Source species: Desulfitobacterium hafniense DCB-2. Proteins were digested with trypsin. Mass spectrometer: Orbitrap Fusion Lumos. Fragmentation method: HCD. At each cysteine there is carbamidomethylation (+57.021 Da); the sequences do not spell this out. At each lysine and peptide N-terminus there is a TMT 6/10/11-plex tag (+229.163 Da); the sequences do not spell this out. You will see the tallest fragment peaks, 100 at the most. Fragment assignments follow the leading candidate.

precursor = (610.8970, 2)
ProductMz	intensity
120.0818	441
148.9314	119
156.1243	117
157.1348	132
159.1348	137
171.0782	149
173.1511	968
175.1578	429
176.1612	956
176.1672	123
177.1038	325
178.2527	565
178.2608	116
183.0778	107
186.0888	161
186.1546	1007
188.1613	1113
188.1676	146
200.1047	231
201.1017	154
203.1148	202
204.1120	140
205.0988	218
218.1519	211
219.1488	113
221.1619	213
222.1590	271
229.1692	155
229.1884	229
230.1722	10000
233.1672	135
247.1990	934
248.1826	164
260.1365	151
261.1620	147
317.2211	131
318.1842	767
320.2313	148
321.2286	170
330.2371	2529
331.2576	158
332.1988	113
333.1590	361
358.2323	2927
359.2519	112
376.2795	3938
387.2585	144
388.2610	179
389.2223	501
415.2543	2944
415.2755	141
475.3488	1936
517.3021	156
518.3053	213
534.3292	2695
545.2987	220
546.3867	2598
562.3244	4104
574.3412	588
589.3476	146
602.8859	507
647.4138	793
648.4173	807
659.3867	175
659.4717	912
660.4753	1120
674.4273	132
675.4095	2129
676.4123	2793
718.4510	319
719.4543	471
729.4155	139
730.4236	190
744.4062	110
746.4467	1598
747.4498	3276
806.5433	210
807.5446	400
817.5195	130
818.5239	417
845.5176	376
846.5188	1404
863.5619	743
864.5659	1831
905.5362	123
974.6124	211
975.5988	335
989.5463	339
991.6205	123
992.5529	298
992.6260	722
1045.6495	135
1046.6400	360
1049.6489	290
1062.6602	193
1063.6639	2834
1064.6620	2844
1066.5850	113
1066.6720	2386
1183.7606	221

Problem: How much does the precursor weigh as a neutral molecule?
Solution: With 1.00728 as the proton mass, (m/z − 1.00728) × 2 = 1219.779 Da.

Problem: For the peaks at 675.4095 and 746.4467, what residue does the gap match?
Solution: The interval measures 71.0372 and matches alanine (A), residue mass 71.0371.

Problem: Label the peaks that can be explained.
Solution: 230.1722 (cleaved tag), 562.3244 (b3), 376.2795 (y1), 415.2543 (b2), 358.2323 (b1), 534.3292 (a3), 546.3867 (y3), 330.2371 (y4++), 675.4095 (b4), 475.3488 (y2), 746.4467 (b5), 659.4717 (y4), 647.4138 (a4), 318.1842 (int(GFI)), 863.5619 (y6), 389.2223 (int(GFIA)), 120.0818 (imm(F)), 845.5176 (b6), 718.4510 (a5), 545.2987 (b3-NH3), 806.5433 (y5), 387.2585 (a2), 729.4155 (b5-NH3), 817.5195 (a6), 332.1988 (int(FIA)), 359.2519 (y1-NH3)

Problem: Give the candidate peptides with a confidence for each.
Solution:
- QGFIAVK (confidence 0.99)